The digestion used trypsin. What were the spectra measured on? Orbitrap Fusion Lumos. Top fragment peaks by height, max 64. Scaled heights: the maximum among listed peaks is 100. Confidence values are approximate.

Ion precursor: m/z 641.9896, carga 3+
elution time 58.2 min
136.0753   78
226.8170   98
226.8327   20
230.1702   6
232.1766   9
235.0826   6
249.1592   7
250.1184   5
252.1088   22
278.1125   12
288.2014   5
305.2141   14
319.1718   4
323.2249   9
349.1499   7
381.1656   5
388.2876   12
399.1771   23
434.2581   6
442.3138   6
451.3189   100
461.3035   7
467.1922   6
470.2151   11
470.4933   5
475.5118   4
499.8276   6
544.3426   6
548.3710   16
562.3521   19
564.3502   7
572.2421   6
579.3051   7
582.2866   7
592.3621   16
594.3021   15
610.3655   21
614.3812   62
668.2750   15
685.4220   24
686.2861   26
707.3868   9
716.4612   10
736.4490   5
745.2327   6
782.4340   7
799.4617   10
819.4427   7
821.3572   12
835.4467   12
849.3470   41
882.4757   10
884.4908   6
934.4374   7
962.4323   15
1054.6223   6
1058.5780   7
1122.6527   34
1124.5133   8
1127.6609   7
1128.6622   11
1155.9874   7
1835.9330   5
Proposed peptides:
1. NHFASEYIYNAYK[+304.2071] (confidence 0.99)
Theoretical neutral mass: 1922.9488 Da
Mass error: -0.9 ppm
Share of listed intensity explained: 52%
Measured neutral mass: 1922.947 Da
Order not fixed by the main ion series: N1-H2, S5-E6
Peak labels: 136.0753 Y immonium, 235.0826 b2-NH3, 250.1184 internal YN-CO, 252.1088 b2, 278.1125 internal YN, 305.2141 intact tag, 349.1499 internal YNA, 381.1656 b3-H2O, 399.1771 b3, 451.3189 y1, 470.2151 b4, 614.3812 y2, 668.2750 b6-H2O, 685.4220 y3, 686.2861 b6, 782.4340 y4-NH3, 799.4617 y4, 821.3572 a7, 849.3470 b7, 934.4374 a8, 962.4323 b8, 1058.5780 y6-NH3